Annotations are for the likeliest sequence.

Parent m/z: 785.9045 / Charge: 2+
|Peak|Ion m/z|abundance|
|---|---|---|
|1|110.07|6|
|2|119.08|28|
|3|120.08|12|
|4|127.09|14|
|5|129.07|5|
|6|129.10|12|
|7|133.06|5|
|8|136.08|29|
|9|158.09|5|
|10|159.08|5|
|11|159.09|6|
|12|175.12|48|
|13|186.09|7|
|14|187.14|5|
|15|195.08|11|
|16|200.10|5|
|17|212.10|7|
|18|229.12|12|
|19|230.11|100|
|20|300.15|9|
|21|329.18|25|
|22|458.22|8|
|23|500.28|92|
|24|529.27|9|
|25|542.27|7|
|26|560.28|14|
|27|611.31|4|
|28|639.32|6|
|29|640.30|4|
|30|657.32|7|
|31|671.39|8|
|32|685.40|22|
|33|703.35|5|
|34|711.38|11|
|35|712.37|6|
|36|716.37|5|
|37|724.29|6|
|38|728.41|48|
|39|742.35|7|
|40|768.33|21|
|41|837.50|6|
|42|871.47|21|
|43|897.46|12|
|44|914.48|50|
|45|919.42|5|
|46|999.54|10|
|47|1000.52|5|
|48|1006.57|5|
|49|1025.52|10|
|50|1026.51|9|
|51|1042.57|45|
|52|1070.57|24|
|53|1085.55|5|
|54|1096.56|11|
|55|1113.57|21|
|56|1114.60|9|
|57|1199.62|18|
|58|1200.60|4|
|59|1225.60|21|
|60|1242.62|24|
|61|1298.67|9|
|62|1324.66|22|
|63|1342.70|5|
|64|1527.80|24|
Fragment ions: 230.11 -> b2, 500.28 -> y4, 914.48 -> y7, 728.41 -> y6, 175.12 -> y1, 329.18 -> b3, 1242.62 -> y10, 1324.66 -> y11-NH3, 1225.60 -> y10-NH3, 1113.57 -> y9, 897.46 -> y7-NH3, 229.12 -> int VE, 1096.56 -> y9-NH3, 711.38 -> y6-NH3, 1025.52 -> y8-NH3, 529.27 -> b5, 300.15 -> int VEA, 458.22 -> b4, 671.39 -> y5, 657.32 -> b6, 212.10 -> b2-H2O, 159.09 -> immonium W, 200.10 -> int AQ, 158.09 -> y1-NH3, 640.30 -> b6-NH3
Proposed sequence: TQVEAQWGK[+43.0058]PLDR - good, 90%
PTMs: carbamylation on K9; Precursor neutral mass: 1569.794 Da

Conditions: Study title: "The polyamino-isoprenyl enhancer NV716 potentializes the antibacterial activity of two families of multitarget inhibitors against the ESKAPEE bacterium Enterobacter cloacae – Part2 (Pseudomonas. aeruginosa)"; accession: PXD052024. The sample was taken from Pseudomonas aeruginosa BWHPSA046. Conditions of this sample: strain: PAO1; material: total cell lysate; extract: streptavidin enrichment of desthiobiotin-clicked proteins. Digestion of the proteins employed trypsin. The spectra were recorded on Q Exactive Plus. These are deconvoluted peaks, so an ion of higher charge, the precursor included, can appear at its 1+ m/z.